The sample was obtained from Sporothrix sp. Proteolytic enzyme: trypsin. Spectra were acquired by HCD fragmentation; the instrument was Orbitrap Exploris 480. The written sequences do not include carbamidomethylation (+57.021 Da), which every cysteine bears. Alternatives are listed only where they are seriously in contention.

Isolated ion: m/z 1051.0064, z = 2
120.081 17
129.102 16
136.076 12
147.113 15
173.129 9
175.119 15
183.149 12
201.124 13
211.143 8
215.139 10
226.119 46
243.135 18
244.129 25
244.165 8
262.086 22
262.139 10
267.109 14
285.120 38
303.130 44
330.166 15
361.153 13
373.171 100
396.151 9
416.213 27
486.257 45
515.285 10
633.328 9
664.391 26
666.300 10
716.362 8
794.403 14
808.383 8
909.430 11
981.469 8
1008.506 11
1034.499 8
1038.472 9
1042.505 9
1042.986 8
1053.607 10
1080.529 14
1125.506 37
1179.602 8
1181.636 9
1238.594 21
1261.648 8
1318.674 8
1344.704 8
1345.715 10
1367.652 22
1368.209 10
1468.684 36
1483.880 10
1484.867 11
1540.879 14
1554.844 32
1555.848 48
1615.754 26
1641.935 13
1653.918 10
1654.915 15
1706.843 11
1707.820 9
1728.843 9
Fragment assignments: 147.113 y1 +K, 262.139 y2 +D, 666.300 y5 +EQF, 794.403 y6 +K, 909.430 y7 +D, 1038.472 y8 +E, 1125.506 y9 +S, 1238.594 y10 +I, 1367.652 y11 +E, 1468.684 y12 +T, 1615.754 y13 +F, 808.383 y13(2+), 1728.843 y14 +L, 244.129 b2 +[Carbamyl]-SI, 373.171 b3 +E, 486.257 b4 +L, 633.328 b5 +F, 129.102 y1-H2O, 226.119 b2-H2O, 716.362 b6-H2O, 1042.505 prec-NH3(2+), 173.129 int. IS-CO, 201.124 int. IS, 215.139 int. IE-CO, 243.135 int. IE, 330.166 int. EIS, 120.081 immonium F
Match: [Carbamyl]-SIELFTEISEDKEQFDK
ID confidence: very likely, 90%
Modified residues: carbamylation on the N-terminus
Calculated monoisotopic mass: 2099.9899 Da
Precursor mass error: +4.0 ppm
Intensity explained: 51%
Backbone bonds with an ion: 13 of 16
Residues whose order the peaks leave open: S1-I2, E13-F15